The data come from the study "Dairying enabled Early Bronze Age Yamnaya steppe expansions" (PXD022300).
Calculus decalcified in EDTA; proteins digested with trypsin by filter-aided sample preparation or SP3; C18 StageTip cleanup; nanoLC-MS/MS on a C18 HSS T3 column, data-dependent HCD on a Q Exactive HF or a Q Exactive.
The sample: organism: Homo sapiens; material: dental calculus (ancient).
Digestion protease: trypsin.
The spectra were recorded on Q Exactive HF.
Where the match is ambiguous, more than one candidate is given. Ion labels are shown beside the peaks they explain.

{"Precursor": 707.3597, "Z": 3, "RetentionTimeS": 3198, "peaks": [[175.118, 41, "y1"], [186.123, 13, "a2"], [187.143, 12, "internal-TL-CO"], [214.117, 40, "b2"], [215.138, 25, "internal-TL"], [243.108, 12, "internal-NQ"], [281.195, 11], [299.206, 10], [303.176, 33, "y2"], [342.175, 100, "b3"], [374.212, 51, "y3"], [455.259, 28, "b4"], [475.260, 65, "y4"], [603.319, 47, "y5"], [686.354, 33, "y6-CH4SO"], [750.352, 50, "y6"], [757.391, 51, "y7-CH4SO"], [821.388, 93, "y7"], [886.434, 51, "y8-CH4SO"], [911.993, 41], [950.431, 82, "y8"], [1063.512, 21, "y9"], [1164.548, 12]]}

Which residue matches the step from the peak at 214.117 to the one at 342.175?
The observed gap, 128.058, agrees with the residue mass of glutamine (Q), 128.059.

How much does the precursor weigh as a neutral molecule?
Result 2119.057 Da; calc: (m/z − 1.00728) × 3.

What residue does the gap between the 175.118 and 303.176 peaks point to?
The gap comes to 128.058. The residue that fits is glutamine (Q), residue mass 128.059.

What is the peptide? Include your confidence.
VNQIGTLTETLEAM(ox)QTAQR, secure

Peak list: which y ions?
y1, y2, y3, y4, y5, y6, y7, y8 and y9.

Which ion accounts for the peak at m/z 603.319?
Assignment for m/z 603.319: y5, i.e. the last 5 residues (QTAQR), charge 1+.